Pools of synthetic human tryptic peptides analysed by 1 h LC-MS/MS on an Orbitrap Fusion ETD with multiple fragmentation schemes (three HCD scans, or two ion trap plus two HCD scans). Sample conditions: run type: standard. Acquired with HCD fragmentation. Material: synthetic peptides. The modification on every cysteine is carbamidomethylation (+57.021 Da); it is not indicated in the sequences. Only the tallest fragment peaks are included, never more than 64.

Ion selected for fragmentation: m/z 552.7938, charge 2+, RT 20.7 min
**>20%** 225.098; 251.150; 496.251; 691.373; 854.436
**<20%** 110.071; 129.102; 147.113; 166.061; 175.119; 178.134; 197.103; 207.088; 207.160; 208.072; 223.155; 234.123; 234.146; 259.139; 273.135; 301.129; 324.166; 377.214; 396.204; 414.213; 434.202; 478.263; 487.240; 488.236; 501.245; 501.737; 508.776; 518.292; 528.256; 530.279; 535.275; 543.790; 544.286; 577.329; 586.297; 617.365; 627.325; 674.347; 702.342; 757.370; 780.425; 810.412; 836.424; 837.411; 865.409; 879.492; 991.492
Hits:
- LHYNVTTTR	99%
Molecular formula: C48H77N15O15; Theoretical neutral mass: 1103.5724 Da; Precursor error: +0.6 ppm; Explained intensity: 70%; Residues whose order the peaks leave open: none
Annotated peaks: 175.12: y1, 377.21: y3, 478.26: y4, 577.33: y5, 691.37: y6, 854.44: y7, 991.49: y8, 496.25: y8^2, 251.15: b2, 414.21: b3, 528.26: b4, 627.33: b5, 259.14: y2-17, 674.35: y6-17, 836.42: y7-18, 837.41: y7-17, 396.20: b3-18, 223.16: a2, 543.79: precursor-18^2, 273.14: internal HY-28, 301.13: internal HY, 110.07: imm. H
Looks chimeric with: SHVYVGNISK, charge 2, m/z 552.30; its peaks: 147.11: y1, 225.10: b2, 234.15: y2, 324.17: b3, 518.29: y5, 586.30: b5, 617.37: y6, 780.43: y7, 879.49: y8